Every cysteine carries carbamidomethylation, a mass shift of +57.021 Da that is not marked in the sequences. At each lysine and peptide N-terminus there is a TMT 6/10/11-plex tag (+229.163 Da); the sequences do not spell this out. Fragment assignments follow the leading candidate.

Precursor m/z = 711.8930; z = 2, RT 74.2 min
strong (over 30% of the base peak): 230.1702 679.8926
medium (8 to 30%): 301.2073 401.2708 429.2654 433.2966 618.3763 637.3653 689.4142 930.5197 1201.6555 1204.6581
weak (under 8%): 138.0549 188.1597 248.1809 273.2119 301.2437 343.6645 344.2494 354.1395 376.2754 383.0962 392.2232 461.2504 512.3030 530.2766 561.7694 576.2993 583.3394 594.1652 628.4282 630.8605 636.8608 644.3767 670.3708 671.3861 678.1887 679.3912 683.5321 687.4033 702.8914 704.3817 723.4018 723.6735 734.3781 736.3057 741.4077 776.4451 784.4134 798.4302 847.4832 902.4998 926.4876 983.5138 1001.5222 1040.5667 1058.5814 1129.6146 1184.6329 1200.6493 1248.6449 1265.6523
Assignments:
376.2754 y1
433.2966 y2
618.3763 y4
689.4142 y5
776.4451 y6
847.4832 y7
301.2073 b1
429.2654 b2
576.2993 b3
930.5197 y8-CH4SO
1058.5814 y9-CH4SO
512.3030 b3-CH4SO
583.3394 b4-CH4SO
670.3708 b5-CH4SO
741.4077 b6-CH4SO
798.4302 b7-CH4SO
926.4876 b8-CH4SO
983.5138 b9-CH4SO
273.2119 a1
401.2708 a2
679.8926 precursor-CH4SO++
702.8914 precursor-H2O++
230.1702 cleaved tag
Top candidate: AQM[Oxidation]ASAGQGK
P(correct): 99%
Modified residues: oxidation on M3
Precursor error: +0.8 ppm
Share of listed intensity explained: 70%
Protein: Myosin-14 (MYH14, Q7Z406)
Position in protein: 1648-1657
Species: Homo sapiens
Observed mass: 1421.771 Da
Order taken from the database: G7-Q8

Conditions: The sample under study is from Homo sapiens. Sample details: material: lung tissue; clinical group: never-smoker lung adenocarcinoma without EGFR or ALK alteration; extract: tryptic peptides, high-pH reversed-phase fraction, global proteome; fraction: 1. Protein cleavage by trypsin. Fragment spectra were generated by HCD and measured on Q Exactive.